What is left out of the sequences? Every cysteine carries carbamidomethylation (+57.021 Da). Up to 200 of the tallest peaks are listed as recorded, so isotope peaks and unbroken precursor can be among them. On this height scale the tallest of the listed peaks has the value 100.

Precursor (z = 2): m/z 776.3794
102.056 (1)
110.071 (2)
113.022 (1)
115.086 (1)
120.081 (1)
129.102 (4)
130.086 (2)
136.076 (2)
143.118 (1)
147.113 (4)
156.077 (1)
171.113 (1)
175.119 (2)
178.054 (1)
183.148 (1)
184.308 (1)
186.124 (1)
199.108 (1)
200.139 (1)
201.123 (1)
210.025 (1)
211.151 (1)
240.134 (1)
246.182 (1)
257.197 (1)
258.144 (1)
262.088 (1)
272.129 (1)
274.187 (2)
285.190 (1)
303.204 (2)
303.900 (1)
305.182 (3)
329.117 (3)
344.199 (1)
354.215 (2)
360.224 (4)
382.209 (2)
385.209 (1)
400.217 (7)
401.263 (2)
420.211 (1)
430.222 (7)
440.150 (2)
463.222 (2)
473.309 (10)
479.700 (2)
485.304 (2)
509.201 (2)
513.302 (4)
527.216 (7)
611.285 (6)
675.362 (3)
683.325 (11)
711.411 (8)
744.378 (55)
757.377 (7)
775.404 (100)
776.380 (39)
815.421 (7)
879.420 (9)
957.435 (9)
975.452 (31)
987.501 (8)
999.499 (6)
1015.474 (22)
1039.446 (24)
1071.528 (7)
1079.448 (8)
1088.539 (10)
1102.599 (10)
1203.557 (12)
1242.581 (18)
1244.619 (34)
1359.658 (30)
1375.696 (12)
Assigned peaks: 147.113 (y1 +K), 246.182 (y2 +V), 303.204 (y3 +G), 360.224 (y4 +G), 473.309 (y5 +L), 675.362 (y7 +SD), 879.420 (y9 +GM[Oxidation]), 1039.446 (y10 +C), 186.124 (b2 +KG), 285.190 (b3 +V), 400.217 (b4 +D), 513.302 (b5 +I), 1079.448 (b10), 129.102 (y1-H2O), 130.086 (y1-NH3), 815.421 (y9-CH4SO), 975.452 (y10-CH4SO), 1088.539 (y11-CH4SO), 1359.658 (y14-CH4SO), 382.209 (b4-H2O), 1242.581 (b13-CH4SO), 257.197 (a3), 485.304 (a5), 744.378 (prec-CH4SO²⁺), 776.380 (prec²⁺)
Candidates:
* KGVDICGM[Oxidation]SDLGGVK - 0.99
Molecular formula: C63H110N18O23S2 | Monoisotopic mass: 1550.7433 Da | Share of listed intensity explained: 48% | Protein match: Uncharacterized protein (PPAR00522_LOCUS3456, A0A7S0UNC4) | Position in protein: 17-31 | Stretches of unproven order: K1-G2, G7-M8, S9-D10
Likely interfering peptide: GSLYERPVNIDSAK, 2+, precursor 774.90. Ions: 258.144 (b3), 305.182 (y3), 420.211 (y4), 1244.619 (b11)

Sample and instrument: Sample species: Polytomella sp. SAG 198.80. Conditions of this sample: strain: SAG 198.80; material: cells; medium: HBP medium with butyrate (1 gC/L); time: exponential growth phase. The proteins were cleaved with trypsin. Measurements were performed with Q Exactive HF as the instrument.